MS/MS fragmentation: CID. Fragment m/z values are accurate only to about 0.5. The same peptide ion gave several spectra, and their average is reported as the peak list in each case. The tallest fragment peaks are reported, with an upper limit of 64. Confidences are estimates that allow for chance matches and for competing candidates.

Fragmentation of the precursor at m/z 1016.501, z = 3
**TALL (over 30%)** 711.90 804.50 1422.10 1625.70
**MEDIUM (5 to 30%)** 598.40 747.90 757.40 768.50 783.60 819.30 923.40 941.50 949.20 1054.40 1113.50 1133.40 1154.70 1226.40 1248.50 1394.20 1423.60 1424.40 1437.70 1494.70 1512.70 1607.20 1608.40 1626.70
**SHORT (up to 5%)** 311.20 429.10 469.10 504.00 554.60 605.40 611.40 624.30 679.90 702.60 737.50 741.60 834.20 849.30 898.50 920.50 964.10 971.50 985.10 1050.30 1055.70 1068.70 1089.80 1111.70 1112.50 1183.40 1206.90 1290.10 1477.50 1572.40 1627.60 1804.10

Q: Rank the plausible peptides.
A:
#1 QALEDALSIIDEITLPVNVDDNAEM[+15.9949]FR: confident, 99%

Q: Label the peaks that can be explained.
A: 711.90 -> y12^2; 1625.70 -> b15; 804.50 -> b15-H2O^2; 1626.70 -> b15 13C; 819.30 -> y14^2; 768.50 -> y13^2; 1226.40 -> y10; 923.40 -> b9-H2O; 598.40 -> y4; 1054.40 -> b10 or y18^2; 941.50 -> b9; 747.90 -> b14-H2O^2; 1512.70 -> b14; 1494.70 -> b14-H2O; 469.10 -> y3; 1290.10 -> b24^2